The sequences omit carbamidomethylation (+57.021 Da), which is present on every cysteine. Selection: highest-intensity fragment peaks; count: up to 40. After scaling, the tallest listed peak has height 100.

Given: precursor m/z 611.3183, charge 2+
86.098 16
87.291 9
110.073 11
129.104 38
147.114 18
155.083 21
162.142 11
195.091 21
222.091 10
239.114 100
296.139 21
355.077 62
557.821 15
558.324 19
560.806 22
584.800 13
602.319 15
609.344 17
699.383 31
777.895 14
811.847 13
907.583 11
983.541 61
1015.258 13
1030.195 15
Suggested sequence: THGLNPNNLNK [99%]
PTMs: none
Theoretical neutral mass: 1220.6262 Da
Error: -3.4 ppm
Matched intensity: 59%
Bonds covered: 6 of 10
From protein: Phosphoenolpyruvate synthase regulatory protein (ppsR, P0A8A6)
Protein positions: 115-125
Organism: Escherichia coli
Ion assignments:
86.098 16 L/I immonium
87.291 9 ?
110.073 11 H immonium
129.104 38 y1-H2O
147.114 18 y1
155.083 21 ?
162.142 11 ?
195.091 21 HG internal
222.091 10 ?
239.114 100 b2
296.139 21 b3
355.077 62 ?
557.821 15 ?
558.324 19 ?
560.806 22 y10 2+
584.800 13 ?
602.319 15 y5
609.344 17 ?
699.383 31 y6
777.895 14 ?
811.847 13 ?
907.583 11 ?
983.541 61 y9
1015.258 13 ?
1030.195 15 ?

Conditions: Sample species: Escherichia coli. The sample: material: cells; extract: insoluble protein aggregates (detergent-washed pellet). The protein sample was treated with trypsin for digestion. For these measurements the instrument was Q Exactive HF.